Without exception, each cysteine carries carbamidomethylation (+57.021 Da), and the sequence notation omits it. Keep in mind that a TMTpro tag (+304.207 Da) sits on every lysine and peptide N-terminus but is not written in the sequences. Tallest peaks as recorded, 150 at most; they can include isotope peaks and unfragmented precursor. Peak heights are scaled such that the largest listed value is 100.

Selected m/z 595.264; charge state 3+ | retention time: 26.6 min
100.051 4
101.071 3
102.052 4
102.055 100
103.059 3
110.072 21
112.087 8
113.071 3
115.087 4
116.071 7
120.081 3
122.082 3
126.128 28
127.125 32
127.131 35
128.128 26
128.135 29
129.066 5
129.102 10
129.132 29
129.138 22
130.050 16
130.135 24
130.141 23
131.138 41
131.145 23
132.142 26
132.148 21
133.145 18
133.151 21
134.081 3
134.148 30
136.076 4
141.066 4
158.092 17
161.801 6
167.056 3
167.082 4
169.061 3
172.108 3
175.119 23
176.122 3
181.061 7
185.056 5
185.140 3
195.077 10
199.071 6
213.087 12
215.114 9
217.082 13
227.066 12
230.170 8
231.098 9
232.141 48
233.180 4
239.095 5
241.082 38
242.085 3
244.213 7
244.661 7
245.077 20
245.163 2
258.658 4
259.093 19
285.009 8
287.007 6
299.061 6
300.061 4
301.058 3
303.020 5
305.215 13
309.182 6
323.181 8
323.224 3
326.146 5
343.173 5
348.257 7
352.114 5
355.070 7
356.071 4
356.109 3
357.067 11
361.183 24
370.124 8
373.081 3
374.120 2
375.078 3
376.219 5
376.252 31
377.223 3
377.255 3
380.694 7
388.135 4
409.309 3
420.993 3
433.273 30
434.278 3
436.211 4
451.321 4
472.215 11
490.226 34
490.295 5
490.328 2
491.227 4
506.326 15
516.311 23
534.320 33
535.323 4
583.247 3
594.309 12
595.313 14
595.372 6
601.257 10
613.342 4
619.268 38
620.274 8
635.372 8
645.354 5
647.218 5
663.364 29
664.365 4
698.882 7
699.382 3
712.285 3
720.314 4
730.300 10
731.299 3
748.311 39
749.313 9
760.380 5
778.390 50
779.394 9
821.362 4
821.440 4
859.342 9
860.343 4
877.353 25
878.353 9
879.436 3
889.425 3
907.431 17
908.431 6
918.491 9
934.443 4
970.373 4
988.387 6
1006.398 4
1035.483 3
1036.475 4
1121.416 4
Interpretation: AGTEDEEEEEEGR, 99%
Modified residues: only the fixed ones; Molecular formula: C64[13C]7H111N17[15N]2O34; Explained intensity: 77%; Bond coverage: 12 of 12; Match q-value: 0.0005; Protein match: Proteasome assembly chaperone 1 (PSMG1, O95456); Taxon: Homo sapiens; Measured neutral mass: 1782.770 Da
Annotation: y1 (175.119); y2 (232.141); y3 (361.183); y4 (490.226); y5 (619.268); y6 (748.311); y7 (877.353); y8 (1006.398); y9 (1121.416); b1 (376.252); b2 (433.273); b3 (534.320); b4 (663.364); b5 (778.390); b6 (907.431); b7 (1036.475); y1-NH3 (158.092); y2-NH3 (215.114); y3-H2O (343.173); y4-H2O (472.215); y5-H2O (601.257); y6-H2O (730.300); y7-H2O (859.342); y8-H2O (988.387); b3-H2O (516.311); b4-H2O (645.354); b5-H2O (760.380); b6-H2O (889.425); a1 (348.257); a3 (506.326); a4 (635.372); a6 (879.436); int TE-H2O (213.087); int ED-CO (217.082); int ED-H2O (227.066); int TE (231.098); int EE-H2O (241.082); int ED (245.077); int EE (259.093); int EDE-H2O (356.109); int EEE-H2O (370.124); int EDE (374.120); int EEE (388.135); immonium E (102.055); immonium R-NH3 (112.087); intact tag (305.215); tag reporter (126.128); tag reporter (127.125); tag reporter (127.131); tag reporter (128.128); tag reporter (128.135); tag reporter (129.132); tag reporter (129.138); tag reporter (130.135); tag reporter (130.141); tag reporter (131.138); tag reporter (131.145); tag reporter (132.142); tag reporter (132.148); tag reporter (133.145); tag reporter (133.151); tag reporter (134.148); immonium E isotope (103.059); y1 isotope (176.122); int EE-H2O isotope (242.085); b1 isotope (377.255); b2 isotope (434.278); y4 isotope (491.227); b3 isotope (535.323); y5 isotope (620.274); b4 isotope (664.365); y6-H2O isotope (731.299); y6 isotope (749.313); b5 isotope (779.394); y7-H2O isotope (860.343); y7 isotope (878.353); b6 isotope (908.431)

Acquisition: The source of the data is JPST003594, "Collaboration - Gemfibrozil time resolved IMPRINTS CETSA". The sample was obtained from Homo sapiens. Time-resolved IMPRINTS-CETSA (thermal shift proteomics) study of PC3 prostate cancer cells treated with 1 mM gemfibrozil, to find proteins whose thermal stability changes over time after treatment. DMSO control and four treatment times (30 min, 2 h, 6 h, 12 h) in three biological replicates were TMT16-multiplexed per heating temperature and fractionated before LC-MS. The sample: strain: PC3; fraction: 8. The protease used was trypsin. Which instrument and fragmentation? Q Exactive and HCD.